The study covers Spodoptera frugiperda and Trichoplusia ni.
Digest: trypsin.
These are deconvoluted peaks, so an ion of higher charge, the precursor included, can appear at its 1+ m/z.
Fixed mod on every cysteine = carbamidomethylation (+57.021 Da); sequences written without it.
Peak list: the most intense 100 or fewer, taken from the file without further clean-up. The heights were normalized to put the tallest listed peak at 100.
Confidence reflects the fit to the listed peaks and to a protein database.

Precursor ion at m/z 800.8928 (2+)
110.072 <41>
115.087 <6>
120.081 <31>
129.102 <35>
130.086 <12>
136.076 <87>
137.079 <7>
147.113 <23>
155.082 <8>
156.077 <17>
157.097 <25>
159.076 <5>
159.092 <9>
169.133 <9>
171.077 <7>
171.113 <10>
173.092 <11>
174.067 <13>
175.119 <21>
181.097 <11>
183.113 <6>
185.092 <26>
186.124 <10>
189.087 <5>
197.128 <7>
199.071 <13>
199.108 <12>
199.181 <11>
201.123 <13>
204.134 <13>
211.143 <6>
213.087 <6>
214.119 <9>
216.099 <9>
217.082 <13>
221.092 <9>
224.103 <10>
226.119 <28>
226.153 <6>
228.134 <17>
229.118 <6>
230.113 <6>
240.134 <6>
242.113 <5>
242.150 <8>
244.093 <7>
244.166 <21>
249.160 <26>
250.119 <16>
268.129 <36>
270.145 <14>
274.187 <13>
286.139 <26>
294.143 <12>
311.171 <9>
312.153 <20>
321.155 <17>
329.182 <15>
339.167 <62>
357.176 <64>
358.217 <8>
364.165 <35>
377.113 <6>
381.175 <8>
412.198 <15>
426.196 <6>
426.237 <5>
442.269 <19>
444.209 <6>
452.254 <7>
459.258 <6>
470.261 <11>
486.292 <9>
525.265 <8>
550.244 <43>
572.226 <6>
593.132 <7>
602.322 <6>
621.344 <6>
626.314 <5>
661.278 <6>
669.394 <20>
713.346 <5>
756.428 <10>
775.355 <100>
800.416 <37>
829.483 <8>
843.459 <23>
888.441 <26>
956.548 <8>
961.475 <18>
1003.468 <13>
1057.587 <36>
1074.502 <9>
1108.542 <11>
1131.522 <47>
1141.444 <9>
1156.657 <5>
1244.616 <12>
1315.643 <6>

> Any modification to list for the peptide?
No reportable modification.

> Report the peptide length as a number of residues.
The peptide has 15 residues.

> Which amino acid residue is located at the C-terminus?
K, lysine.

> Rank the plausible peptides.
#1 SPTAIGADLPQWCGK (secure)

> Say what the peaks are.
y1 +K at 147.113; y2 +G at 204.134; y3 +C at 364.165; y4 +W at 550.244; y6 +PQ at 775.355; y7 +L at 888.441; y8 +D at 1003.468; y9 +A at 1074.502; y10 +G at 1131.522; y11 +I at 1244.616; y12 +A at 1315.643; b2 +SP at 185.092; b3 +T at 286.139; b4 +A at 357.176; b5 +I at 470.261; b8 +GAD at 713.346; y1-18 at 129.102; y1-17 at 130.086; y2-18 at 186.124; y5-17 at 661.278; b3-18 at 268.129; b4-18 at 339.167; b5-18 at 452.254; a2 at 157.097; a4 at 329.182; a5 at 442.269; int(AIG) at 242.150; int(GAD) at 244.093; int(PTA) at 270.145; int(PQW) at 412.198; int(PQWC) at 572.226; immonium W at 159.092

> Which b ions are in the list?
b2, b3, b4, b5 and b8.